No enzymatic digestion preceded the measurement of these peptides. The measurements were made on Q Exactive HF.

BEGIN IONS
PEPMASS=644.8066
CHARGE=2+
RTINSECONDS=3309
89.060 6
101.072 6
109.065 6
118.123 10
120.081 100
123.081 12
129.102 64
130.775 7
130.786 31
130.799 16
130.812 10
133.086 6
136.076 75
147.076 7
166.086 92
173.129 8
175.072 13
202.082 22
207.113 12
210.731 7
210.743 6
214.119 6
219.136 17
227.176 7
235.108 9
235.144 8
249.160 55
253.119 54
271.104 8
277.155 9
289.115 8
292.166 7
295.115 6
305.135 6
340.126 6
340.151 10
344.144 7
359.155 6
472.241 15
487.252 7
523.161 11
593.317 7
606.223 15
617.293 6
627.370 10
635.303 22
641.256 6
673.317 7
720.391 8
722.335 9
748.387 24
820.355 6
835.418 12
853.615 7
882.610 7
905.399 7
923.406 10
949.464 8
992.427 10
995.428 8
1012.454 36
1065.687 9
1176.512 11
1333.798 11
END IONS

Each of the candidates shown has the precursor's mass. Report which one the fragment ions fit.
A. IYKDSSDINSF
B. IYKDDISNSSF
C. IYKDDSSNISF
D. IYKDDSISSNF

Pick B, IYKDDISNSSF. Match counts for b and y ions: 4 for A, 9 for B, 7 for C and 6 for D.

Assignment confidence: secure, 99%
Fragment annotation:
mz,ion
120.081,F immonium
136.076,Y immonium
147.076,int SS-CO
166.086,y1
175.072,int SS
202.082,int SN
235.108,y2-H2O
249.160,a2
253.119,y2
271.104,int SNS-H2O
277.155,b2
289.115,int SNS
292.166,int YK
340.151,y3
344.144,int DDI
359.155,int KDD
472.241,int KDDI
617.293,b5-H2O
635.303,b5
720.391,a6
748.387,b6
835.418,b7
949.464,b8
995.428,y9-NH3
1012.454,y9